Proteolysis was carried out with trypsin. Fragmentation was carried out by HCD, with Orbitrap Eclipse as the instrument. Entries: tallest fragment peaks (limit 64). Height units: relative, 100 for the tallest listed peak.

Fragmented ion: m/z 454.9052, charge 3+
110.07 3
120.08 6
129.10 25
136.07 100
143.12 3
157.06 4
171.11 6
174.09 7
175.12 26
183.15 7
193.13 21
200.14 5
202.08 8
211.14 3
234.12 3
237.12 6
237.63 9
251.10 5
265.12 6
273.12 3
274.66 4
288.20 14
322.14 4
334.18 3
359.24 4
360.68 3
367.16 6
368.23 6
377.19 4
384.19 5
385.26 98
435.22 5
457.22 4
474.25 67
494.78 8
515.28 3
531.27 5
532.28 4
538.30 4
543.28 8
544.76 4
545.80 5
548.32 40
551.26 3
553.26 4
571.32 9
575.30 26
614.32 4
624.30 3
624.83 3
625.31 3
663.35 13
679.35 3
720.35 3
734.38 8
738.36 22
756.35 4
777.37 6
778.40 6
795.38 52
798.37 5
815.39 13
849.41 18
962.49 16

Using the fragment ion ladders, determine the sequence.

The precursor at m/z 454.9052, charge 3+, has a neutral mass of 1361.694 Da.

y series, C-terminal residue first, counted from water plus a proton (19.018):
y1 175.12: +156.10 = R
y2 288.20: +113.08 = L/I
y3 385.26: +97.06 = P
y4 548.32: +163.06 = Y
y5 663.35: +115.03 = D
y6 734.38: +71.03 = A
y7 849.41: +115.03 = D
y8 962.49: +113.08 = L/I
From the last y ion to the whole peptide (MH+): 400.21 = a gap, not read here

b ions in order from the N-terminus, measured from a proton (1.007):
b2 202.08: +201.07 = maybe N + S; order not shown
b3 273.12: +71.04 = A
b? 815.39: +542.27 = a gap, not read here

The complement of y 962.49 lies 128.10 from b 273.12: K

The steps fix [201.07]AKLDADYPLR, where a mass stands for residues that they leave open. L is written for L/I.

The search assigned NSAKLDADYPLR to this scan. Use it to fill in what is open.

- NS: calculated 201.075, observed 201.07
Whole peptide: calculated 1361.694 Da, measured 1361.694.

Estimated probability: 0.99
Matched peaks:
imm. Y	136.07
y(3)+	385.26
y(4)+	548.32
y(1)+	175.12
y(3)++	193.13
y(7)+	849.41
y(8)+	962.49
y(2)+	288.20
y(5)+	663.35
b(8)+	815.39
y(6)+	734.38
b(2)+	202.08
a(2)+	174.09
PL-CO internal	183.15
y(3)-NH3+	368.23
AK internal	200.14
y(9)++	545.80
b(4)-NH3+	384.19
b(8)-NH3+	798.37
y(4)++	274.66
y(11)++	624.83
PL internal	211.14
b(3)+	273.12